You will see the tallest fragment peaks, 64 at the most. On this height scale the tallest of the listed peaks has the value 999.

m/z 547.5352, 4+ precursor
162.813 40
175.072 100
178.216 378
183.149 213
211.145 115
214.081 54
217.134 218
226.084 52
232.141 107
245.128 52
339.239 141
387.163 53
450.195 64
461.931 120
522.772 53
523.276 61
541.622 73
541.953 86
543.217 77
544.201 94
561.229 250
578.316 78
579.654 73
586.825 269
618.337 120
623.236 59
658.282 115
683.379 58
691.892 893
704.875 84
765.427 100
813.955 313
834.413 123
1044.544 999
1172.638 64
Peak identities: b(2) at 175.072, internal PI-CO at 183.149, internal PI at 211.145, b(3)-H2O at 214.081, internal PF-CO at 217.134, internal PF at 245.128, internal PIK at 339.239, internal GSNQ at 387.163, y(8)++ at 522.772, y(8)++ isotope at 523.276, b(6)-H2O at 543.217, b(6)-NH3 at 544.201, b(6) at 561.229, y(9)-NH3++ at 578.316, y(9)++ at 586.825, y(4) at 618.337, b(7) at 658.282, y(11)-NH3++ at 683.379, y(11)++ at 691.892, y(12)++ at 765.427, y(13)++ at 813.955, y(6) at 834.413, y(8) at 1044.544, y(9) at 1172.638
Proposed peptides:
  SSGSNQPFPIKPLSESK[+114.0429]NR - 90%
PTMs: a diglycine remnant of ubiquitin on K17; Formula: C93H151N29O32; Precursor mass error: +1.7 ppm; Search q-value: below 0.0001; From protein: Palmitoyltransferase ZDHHC20 (ZDHHC20, Q5W0Z9); Species: Homo sapiens

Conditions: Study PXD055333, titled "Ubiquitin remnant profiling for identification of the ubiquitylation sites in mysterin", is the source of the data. The sample comes from Homo sapiens. Experimental condition: strain: HEK293T; material: cells; extract: K-ε-GG ubiquitin remnant peptide enrichment. Proteins were cut into peptides with trypsin. Mass spectrometer Orbitrap Fusion Lumos, fragmentation HCD.